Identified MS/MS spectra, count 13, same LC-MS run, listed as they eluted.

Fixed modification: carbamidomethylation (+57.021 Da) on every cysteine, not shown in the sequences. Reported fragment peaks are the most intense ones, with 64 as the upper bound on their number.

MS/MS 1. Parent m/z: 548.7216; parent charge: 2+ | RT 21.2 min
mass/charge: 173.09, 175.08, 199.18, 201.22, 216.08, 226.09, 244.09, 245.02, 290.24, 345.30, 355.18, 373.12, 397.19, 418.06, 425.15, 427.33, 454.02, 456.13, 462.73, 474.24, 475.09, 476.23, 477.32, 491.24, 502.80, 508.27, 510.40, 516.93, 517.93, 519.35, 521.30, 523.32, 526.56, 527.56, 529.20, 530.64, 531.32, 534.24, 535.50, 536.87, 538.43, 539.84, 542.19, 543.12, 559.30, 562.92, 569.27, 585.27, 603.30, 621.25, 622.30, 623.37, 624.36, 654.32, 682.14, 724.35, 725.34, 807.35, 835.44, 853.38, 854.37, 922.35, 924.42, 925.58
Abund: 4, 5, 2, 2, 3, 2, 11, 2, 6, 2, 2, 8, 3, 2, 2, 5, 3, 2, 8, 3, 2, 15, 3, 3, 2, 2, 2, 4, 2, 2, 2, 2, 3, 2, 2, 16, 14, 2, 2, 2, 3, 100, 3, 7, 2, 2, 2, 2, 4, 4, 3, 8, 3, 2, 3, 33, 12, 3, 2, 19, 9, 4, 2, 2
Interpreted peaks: y1 = 175.08, y2 = 290.24, y3 = 476.23, y4 = 623.37, y5 = 724.35, y6 = 853.38, y6++ = 427.33, y7++ = 462.73, y8++ = 491.24, b2 = 173.09, b3 = 244.09, b4 = 373.12, b5 = 474.24, b6 = 621.25, b7 = 807.35, b8 = 922.35, b3-H2O = 226.09, b4-H2O = 355.18, b5-H2O = 456.13, b6-H2O = 603.30, a3 = 216.08, precursor-H2O++ = 539.84, y3 iso1 = 477.32, y4 iso1 = 624.36, y5 iso1 = 725.34, y6 iso1 = 854.37
Ranking:
- DGAETM[Oxidation]WDR (confidence 0.99)

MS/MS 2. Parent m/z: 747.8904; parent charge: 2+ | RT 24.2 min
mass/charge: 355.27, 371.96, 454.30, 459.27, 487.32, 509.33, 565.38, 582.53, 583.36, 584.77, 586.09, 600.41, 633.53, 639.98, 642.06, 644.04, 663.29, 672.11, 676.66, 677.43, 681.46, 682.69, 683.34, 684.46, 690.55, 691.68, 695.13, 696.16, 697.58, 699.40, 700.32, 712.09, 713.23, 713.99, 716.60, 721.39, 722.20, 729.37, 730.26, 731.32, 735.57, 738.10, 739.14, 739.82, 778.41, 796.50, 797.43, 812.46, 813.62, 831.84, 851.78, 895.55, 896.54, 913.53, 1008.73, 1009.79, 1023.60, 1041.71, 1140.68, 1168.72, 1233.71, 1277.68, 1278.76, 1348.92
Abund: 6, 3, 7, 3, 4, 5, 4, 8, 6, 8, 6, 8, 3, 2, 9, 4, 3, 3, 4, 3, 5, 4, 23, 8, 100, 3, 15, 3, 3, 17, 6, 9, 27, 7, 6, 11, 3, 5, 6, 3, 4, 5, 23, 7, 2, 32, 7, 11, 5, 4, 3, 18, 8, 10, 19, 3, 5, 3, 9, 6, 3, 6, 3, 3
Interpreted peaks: y3 = 355.27, y4 = 454.30, y5 = 582.53, y6 = 683.34, y7 = 796.50, y9 = 1008.73, y10 = 1168.72, y10++ = 584.77, y11++ = 642.06, y12++ = 690.55, b4 = 487.32, b5 = 600.41, b6 = 699.40, b7 = 812.46, b8 = 913.53, b9 = 1041.71, b10 = 1140.68, b11 = 1277.68, y5-NH3 = 565.38, b9-H2O = 1023.60, a4 = 459.27, y8 or b8-H2O = 895.55, precursor-H2O++ = 739.14, y6 iso1 = 684.46, b6 iso1 = 700.32, y7 iso1 = 797.43, b7 iso1 = 813.62, y9 iso1 = 1009.79, b11 iso1 = 1278.76
Ranking:
- DPNCLVLTQVHAK (confidence 0.99)

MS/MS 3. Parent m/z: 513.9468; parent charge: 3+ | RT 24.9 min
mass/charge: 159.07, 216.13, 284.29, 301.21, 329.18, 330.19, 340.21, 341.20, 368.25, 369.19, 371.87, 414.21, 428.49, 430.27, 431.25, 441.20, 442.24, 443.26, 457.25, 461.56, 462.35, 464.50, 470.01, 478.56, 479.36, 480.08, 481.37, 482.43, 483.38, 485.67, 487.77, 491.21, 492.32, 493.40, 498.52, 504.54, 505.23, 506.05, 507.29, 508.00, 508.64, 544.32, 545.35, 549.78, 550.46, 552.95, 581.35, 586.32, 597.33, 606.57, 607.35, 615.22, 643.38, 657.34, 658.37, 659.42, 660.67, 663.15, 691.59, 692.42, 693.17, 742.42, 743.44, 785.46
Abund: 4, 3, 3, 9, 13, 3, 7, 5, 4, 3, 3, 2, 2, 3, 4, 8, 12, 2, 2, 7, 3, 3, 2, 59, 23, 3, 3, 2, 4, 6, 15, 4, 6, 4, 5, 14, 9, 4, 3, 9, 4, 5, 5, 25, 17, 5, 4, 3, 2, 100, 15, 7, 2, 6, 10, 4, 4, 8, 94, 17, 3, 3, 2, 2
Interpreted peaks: y5 = 581.35, y7 = 785.46, y12++ = 549.78, y13++ = 606.57, y15++ = 691.59, b2 = 159.07, b3 = 216.13, b4 = 329.18, b5 = 442.24, a4 = 301.21, precursor-H2O+++ = 508.00, b5 iso1 = 443.26
Ranking:
- SAGIIGAGGAGFPTHVK (confidence 0.99)

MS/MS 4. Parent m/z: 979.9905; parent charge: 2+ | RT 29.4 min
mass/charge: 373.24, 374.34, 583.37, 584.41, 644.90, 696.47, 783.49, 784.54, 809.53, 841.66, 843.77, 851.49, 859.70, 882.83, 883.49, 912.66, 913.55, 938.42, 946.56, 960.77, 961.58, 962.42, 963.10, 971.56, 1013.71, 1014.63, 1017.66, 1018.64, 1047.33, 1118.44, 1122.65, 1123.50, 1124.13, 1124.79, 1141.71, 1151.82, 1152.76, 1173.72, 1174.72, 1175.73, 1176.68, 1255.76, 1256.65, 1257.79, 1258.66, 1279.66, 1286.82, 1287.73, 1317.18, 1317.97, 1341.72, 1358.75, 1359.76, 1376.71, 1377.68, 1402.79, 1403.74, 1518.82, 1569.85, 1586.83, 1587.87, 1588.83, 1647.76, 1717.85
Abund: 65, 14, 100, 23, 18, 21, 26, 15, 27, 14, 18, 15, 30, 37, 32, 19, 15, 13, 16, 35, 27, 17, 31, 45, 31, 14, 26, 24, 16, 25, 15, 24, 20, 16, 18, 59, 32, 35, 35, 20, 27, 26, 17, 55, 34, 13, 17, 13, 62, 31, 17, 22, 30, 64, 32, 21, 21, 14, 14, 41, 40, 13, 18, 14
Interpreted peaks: y3 = 373.24, y5 = 583.37, y6 = 696.47, y7 = 783.49, y8 = 912.66, y9 = 1013.71, y10 = 1141.71, y11 = 1255.76, y12 = 1402.79, y15 = 1717.85, y15++ = 859.70, b8 = 946.56, b10 = 1176.68, b12 = 1376.71, b14 = 1586.83, b12-H2O = 1358.75, b14-NH3 = 1569.85, y3 iso1 = 374.34, y5 iso1 = 584.41, y7 iso1 = 784.54, y9 iso1 = 1014.63, y11 iso1 = 1256.65, b12 iso1 = 1377.68, y12 iso1 = 1403.74, b14 iso1 = 1587.87
Ranking:
- LQAEDFNQTESLPLPEK (confidence 0.99)
Protein match: Protein-tyrosine-phosphatase (B2M23_08665, A0AAC9W364) | Residues: 29-45 | Taxon: Eubacterium limosum

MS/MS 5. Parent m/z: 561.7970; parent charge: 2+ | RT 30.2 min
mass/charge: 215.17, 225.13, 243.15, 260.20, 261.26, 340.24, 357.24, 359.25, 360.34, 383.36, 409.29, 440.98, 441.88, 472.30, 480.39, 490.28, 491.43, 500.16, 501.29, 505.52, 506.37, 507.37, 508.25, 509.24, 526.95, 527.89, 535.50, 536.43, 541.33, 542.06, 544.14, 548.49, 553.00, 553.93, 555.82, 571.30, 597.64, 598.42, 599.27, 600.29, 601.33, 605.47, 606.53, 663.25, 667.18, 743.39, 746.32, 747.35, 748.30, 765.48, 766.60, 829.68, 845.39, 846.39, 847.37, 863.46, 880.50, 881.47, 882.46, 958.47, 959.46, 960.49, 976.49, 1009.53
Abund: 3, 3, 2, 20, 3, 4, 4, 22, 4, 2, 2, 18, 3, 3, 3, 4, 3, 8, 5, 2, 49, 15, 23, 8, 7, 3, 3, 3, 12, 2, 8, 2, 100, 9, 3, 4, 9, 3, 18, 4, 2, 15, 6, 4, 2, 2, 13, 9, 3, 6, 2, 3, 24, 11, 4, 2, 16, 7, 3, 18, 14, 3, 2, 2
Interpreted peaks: y2 = 260.20, y3 = 359.25, y4 = 506.37, y5 = 605.47, y6 = 765.48, y7 = 880.50, y7++ = 440.98, b8 = 976.49, b2-H2O = 225.13, b3-H2O = 340.24, b4-H2O = 500.16, b5-H2O = 599.27, b6-H2O = 746.32, b7-H2O = 845.39, b8-H2O = 958.47, a2 = 215.17, precursor-H2O++ = 553.00, y3 iso1 = 360.34, y4 iso1 = 507.37, b5-H2O iso1 = 600.29, y5 iso1 = 606.53, y6 iso1 = 766.60, b7-H2O iso1 = 846.39, y7 iso1 = 881.47
Ranking:
- EIDCVFVLK (confidence 0.99)

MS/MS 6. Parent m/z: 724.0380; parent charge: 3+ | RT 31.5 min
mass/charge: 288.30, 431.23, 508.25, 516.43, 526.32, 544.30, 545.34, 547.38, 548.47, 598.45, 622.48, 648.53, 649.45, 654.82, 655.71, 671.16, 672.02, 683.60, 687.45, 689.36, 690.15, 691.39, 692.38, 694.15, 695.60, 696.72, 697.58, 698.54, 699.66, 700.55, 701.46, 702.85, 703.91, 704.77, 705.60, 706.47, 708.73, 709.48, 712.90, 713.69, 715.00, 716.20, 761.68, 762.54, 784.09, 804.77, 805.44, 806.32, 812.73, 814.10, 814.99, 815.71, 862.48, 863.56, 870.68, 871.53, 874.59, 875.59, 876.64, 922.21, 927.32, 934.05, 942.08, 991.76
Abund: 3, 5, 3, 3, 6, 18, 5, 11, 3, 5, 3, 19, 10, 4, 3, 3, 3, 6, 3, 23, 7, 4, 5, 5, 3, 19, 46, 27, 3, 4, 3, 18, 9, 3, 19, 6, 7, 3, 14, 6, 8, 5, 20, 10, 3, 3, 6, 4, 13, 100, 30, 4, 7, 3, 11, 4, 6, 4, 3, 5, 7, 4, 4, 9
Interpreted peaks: y2 = 288.30, y5 = 547.38, y6 = 648.53, y7 = 761.68, y8 = 874.59, y14++ = 814.10, y15++ = 870.68, y17++ = 991.76, b4 = 431.23, b5 = 544.30, b12++ = 705.60, b14++ = 812.73, b17++ = 942.08, b12-H2O++ = 696.72, b5 iso1 = 545.34, y5 iso1 = 548.47, y6 iso1 = 649.45, y7 iso1 = 762.54
Ranking:
- TSELIPMCHNILITGSDLR (confidence 0.99)
Protein match: Cyclic pyranopterin monophosphate synthase (moaC, A0AAC9QUT0) | Residues: 72-90 | Taxon: Eubacterium limosum

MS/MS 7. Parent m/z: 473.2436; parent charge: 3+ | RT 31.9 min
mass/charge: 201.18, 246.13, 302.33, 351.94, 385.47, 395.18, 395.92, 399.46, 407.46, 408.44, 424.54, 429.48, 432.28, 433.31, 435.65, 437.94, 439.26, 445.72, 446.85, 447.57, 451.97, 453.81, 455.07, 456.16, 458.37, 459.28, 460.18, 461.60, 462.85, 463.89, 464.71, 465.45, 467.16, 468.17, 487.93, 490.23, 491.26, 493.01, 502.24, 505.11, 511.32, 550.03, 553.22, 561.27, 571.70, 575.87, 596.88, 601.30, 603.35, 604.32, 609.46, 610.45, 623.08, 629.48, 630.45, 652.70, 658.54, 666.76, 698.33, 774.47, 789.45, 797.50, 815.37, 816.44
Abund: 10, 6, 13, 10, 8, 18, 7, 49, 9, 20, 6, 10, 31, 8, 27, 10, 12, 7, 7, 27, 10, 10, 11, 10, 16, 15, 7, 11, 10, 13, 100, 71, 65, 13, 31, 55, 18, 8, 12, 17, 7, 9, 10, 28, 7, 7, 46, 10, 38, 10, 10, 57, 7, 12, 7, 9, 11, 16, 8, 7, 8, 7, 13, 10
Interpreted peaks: y2 = 246.13, y4 = 490.23, y5 = 603.35, y5++ = 302.33, y6++ = 351.94, y7 = 789.45, y7++ = 395.18, b6 = 629.48, b8 = 815.37, b8++ = 408.44, b9++ = 464.71, b8-H2O = 797.50, b8-H2O++ = 399.46, precursor-H2O+++ = 467.16, y4 iso1 = 491.26, y5 iso1 = 604.32, b6 iso1 = 630.45
Ranking:
- TADEIVSVLDEAR (confidence 0.99)

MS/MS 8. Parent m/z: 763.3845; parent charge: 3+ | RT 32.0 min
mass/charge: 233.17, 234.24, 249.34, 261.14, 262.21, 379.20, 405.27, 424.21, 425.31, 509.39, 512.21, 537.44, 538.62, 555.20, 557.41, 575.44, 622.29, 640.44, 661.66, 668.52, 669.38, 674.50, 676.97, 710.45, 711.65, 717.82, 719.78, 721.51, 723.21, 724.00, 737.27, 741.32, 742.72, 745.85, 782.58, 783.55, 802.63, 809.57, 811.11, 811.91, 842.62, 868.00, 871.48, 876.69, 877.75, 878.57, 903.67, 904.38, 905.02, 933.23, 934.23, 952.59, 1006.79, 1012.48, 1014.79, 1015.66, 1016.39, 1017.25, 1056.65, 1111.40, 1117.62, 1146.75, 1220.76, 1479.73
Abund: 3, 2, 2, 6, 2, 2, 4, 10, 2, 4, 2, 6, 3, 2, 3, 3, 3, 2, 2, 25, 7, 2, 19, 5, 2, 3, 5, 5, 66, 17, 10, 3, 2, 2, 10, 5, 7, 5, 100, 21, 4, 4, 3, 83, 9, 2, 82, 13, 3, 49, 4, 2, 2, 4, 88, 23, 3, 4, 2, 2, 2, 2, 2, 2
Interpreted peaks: y4++ = 249.34, y7 = 809.57, y14++ = 782.58, y15++ = 811.11, y16++ = 876.69, y17++ = 933.23, y18++ = 1014.79, y18+++ = 676.97, b2 = 261.14, b3 = 424.21, b4 = 537.44, b5 = 668.52, b13 = 1479.73, a2 = 233.17, a4 = 509.39, a5 = 640.44, b3 iso1 = 425.31, b5 iso1 = 669.38
Ranking:
- FLYIMGENPLVSDPNTNHVK (confidence 0.90)

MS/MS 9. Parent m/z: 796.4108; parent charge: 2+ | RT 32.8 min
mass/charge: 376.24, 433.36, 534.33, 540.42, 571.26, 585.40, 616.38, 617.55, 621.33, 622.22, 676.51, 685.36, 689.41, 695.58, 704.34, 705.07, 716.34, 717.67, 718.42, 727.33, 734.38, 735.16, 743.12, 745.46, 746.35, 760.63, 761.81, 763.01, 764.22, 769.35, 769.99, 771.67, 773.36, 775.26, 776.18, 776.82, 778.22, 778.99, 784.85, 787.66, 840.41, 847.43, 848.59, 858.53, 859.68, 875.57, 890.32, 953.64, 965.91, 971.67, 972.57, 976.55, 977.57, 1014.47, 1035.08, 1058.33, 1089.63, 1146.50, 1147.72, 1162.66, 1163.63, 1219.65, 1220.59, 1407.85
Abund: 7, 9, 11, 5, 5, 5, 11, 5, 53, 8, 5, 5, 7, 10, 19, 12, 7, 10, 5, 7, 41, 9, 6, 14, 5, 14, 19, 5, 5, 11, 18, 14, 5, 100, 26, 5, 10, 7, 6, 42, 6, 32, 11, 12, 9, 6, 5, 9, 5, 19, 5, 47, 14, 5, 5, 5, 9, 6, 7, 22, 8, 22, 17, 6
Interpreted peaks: y4 = 376.24, y5 = 433.36, y6 = 534.33, y7 = 621.33, y8 = 734.38, y9 = 847.43, y10 = 976.55, y11 = 1162.66, y12 = 1219.65, y14 = 1407.85, y14++ = 704.34, b6 = 616.38, b7 = 745.46, b8 = 858.53, b9 = 971.67, y8-H2O = 716.34, y14-H2O++ = 695.58, b7-H2O = 727.33, b8-H2O = 840.41, precursor-H2O++ = 787.66, b6 iso1 = 617.55, y7 iso1 = 622.22, b7 iso1 = 746.35, y9 iso1 = 848.59, b8 iso1 = 859.68, b9 iso1 = 972.57, y10 iso1 = 977.57, y11 iso1 = 1163.63, y12 iso1 = 1220.59
Ranking:
- LAGMGWEILSTGGTAK (confidence 0.99)

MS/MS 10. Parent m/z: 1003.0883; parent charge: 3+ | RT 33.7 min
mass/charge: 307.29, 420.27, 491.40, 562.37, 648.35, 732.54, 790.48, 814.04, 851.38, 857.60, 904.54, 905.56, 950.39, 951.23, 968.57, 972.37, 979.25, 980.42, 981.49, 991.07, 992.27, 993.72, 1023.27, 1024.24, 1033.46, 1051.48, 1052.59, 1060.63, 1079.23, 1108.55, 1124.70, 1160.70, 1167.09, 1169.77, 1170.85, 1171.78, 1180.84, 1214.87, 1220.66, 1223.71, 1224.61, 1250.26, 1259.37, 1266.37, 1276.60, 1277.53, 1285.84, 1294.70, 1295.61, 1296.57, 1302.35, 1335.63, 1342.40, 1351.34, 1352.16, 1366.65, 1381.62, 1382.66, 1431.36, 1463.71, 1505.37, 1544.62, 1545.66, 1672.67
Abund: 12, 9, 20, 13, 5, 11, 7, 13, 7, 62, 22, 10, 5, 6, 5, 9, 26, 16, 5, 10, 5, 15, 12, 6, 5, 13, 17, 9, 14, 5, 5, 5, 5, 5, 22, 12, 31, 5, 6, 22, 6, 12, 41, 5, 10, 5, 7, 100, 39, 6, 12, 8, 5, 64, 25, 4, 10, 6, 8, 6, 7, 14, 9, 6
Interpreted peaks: y2 = 307.29, y3 = 420.27, y4 = 491.40, y5 = 562.37, y7 = 790.48, y8 = 904.54, y10 = 1060.63, y11 = 1220.66, y12 = 1335.63, y14 = 1463.71, y14++ = 732.54, y15++ = 814.04, y16++ = 857.60, y17++ = 950.39, y18++ = 979.25, y20++ = 1079.23, y21++ = 1160.70, y24++ = 1302.35, y25++ = 1366.65, b8 = 851.38, b10 = 1051.48, b11 = 1108.55, b13 = 1381.62, b14 = 1544.62, b16 = 1672.67, b20++ = 1052.59, b22++ = 1167.09, b23++ = 1223.71, b24++ = 1259.37, b25++ = 1294.70, b26++ = 1351.34, b27++ = 1431.36, b10-H2O = 1033.46, b12-H2O = 1276.60, b24-H2O++ = 1250.26, y8 iso1 = 905.56, b12-H2O iso1 = 1277.53, b13 iso1 = 1382.66, b14 iso1 = 1545.66
Ranking:
- SMGEGPEYEAGWSYGADCGVNDLAAICK (confidence 0.99)

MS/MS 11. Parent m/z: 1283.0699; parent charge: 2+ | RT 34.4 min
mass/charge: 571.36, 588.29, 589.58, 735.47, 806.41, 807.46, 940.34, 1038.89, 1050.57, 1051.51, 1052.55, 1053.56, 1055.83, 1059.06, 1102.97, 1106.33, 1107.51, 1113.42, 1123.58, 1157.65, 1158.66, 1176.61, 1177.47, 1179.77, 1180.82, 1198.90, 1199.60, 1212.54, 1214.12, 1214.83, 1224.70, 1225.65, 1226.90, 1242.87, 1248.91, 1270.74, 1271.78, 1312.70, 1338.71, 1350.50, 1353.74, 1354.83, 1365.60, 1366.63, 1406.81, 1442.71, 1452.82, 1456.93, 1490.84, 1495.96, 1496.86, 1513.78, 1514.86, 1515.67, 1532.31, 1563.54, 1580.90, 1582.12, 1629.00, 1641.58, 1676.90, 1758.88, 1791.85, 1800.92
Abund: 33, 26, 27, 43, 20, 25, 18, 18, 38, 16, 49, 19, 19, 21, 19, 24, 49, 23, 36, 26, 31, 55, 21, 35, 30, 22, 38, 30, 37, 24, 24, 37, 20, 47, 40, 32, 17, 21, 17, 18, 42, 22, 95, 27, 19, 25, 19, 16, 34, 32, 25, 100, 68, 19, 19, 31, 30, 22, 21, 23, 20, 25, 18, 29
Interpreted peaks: y9 = 1052.55, y10 = 1123.58, y11 = 1224.70, y12 = 1353.74, y13 = 1452.82, y14 = 1580.90, y16 = 1800.92, b9 = 1113.42, b10 = 1212.54, b12 = 1442.71, b13 = 1513.78, b14 = 1676.90, b15 = 1791.85, y5-H2O = 571.36, y9 iso1 = 1053.56, y12 iso1 = 1354.83, b13 iso1 = 1514.86
Ranking:
- MELDFEGYQVETAYDGQEAIEK (confidence 0.99)
Protein match: Stage 0 sporulation protein A homolog (B2M23_14090, A0AAC9W3T0) | Residues: 20-41 | Taxon: Eubacterium limosum

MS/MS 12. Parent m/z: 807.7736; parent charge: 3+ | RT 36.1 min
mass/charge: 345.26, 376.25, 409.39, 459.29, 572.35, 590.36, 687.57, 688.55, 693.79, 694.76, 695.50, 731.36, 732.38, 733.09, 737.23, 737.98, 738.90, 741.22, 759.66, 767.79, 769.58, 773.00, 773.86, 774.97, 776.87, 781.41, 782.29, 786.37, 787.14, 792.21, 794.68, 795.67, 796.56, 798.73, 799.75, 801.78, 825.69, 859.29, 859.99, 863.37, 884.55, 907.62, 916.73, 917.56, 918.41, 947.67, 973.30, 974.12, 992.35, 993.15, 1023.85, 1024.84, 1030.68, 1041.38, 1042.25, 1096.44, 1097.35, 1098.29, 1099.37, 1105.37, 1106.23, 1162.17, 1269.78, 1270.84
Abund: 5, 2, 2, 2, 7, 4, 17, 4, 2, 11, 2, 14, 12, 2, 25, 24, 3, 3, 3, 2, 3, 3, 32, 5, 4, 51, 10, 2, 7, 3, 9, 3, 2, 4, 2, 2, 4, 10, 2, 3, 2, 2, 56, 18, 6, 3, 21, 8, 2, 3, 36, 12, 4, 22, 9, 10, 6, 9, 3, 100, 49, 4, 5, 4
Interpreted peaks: y13++ = 687.57, y15++ = 794.68, y16++ = 859.29, y17++ = 916.73, y18++ = 973.30, y19++ = 1023.85, y20++ = 1105.37, y20+++ = 737.23, b3 = 376.25, b5 = 590.36, b8 = 947.67, b4-H2O = 459.29, b5-H2O = 572.35, y20-H2O++ or y20-NH3++ = 1096.44
Ranking:
- VLYTIDELTGLVNATAIM[Oxidation]RPSK (confidence 0.90)

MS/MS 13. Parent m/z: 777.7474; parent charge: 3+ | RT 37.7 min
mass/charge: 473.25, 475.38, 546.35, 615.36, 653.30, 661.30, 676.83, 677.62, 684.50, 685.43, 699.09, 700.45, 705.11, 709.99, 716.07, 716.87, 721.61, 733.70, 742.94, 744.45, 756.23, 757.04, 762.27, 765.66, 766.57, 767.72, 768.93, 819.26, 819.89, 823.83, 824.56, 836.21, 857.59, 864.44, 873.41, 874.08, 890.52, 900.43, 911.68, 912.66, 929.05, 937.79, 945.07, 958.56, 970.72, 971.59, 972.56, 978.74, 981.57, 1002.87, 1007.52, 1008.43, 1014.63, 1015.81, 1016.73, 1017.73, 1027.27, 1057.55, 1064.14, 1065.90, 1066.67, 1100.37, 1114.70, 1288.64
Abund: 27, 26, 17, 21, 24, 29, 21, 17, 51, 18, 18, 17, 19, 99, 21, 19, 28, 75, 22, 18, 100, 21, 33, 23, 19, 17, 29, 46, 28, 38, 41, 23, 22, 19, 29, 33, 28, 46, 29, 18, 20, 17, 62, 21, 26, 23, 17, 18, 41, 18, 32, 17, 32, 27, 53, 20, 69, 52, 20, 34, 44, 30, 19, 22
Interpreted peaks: y4 = 475.38, y5 = 546.35, y6 = 661.30, y7 = 762.27, y8 = 890.52, y19++ = 1016.73, y20++ = 1065.90, b9 = 900.43, b11 = 1100.37, b14++ = 721.61, b16++ = 836.21, b18++ = 929.05, y8-NH3 = 873.41, b20-H2O++ = 1027.27
Ranking:
- SLVVDSSLVAEDLIQTDATINK (confidence 0.99)

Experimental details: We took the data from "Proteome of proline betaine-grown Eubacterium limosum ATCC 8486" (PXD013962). This sample is of Eubacterium limosum origin. Experimental condition: strain: ATCC 8486; material: cells; medium: defined medium with 50 mM proline betaine; treatment: growth substrate proline betaine. Cleaved with trypsin. Instrument used: Orbitrap Fusion. Fragment tolerance: 0.5 m/z.